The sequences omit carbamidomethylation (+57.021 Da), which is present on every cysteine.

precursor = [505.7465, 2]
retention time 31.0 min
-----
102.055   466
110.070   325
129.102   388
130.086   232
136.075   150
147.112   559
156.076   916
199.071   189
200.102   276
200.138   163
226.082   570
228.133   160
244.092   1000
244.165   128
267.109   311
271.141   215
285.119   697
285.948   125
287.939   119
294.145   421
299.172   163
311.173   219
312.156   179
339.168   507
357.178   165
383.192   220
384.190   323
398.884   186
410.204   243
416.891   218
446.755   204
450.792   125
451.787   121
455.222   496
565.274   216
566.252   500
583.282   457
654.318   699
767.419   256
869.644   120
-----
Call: ENLAQAVEH
Assignment confidence: 0.99
Elemental formula: C42H67N13O16; Share of listed intensity explained: 68%; Protein: Golgin subfamily B member 1 (GOLGB1, Q14789); Protein's organism: Homo sapiens; Neutral mass: 1009.478 Da; Order not shown by the fragments: E1-N2
Explained peaks: 244.09 b2, 156.08 y1, 654.32 y6, 285.12 y2, 226.08 b2-H2O, 339.17 b3-H2O, 566.25 y5-NH3, 455.22 y4, 102.06 a1, 583.28 y5, 110.07 Imm-H, 384.19 y3, 267.11 y2-H2O, 200.10 AQ internal, 410.20 b4-H2O, 565.27 y5-H2O, 271.14 AQA internal, 357.18 b3, 200.14 NL-CO internal, 299.17 NLA internal, 228.13 NL internal

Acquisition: The sample was obtained from Homo sapiens. Acquired with HCD fragmentation.